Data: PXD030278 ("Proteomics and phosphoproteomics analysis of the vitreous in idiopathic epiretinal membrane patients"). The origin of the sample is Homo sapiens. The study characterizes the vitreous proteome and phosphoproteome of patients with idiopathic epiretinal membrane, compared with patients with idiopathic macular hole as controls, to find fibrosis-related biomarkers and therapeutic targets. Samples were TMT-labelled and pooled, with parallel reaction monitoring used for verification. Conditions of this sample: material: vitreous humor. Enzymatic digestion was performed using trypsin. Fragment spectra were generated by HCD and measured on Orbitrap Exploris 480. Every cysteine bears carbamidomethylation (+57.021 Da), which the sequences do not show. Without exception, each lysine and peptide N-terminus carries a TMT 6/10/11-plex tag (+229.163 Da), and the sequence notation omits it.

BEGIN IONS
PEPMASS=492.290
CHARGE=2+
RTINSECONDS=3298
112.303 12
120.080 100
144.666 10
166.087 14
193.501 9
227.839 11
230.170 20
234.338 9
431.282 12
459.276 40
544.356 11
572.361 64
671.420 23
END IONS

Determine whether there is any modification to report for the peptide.
None to report.

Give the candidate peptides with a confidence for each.
ASALVFF
Reliability: 95%

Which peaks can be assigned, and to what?
ion	m/z
y1 +F	166.09
b3 +ASA	459.28
b4 +L	572.36
b5 +V	671.42
a3	431.28
imm. F	120.08
intact tag	230.17

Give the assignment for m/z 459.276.
m/z: 459.276 | Ion: b3 | Description: the first 3 residues (ASA), charge 1+

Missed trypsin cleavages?
Missed sites: 0.

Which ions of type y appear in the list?
y1.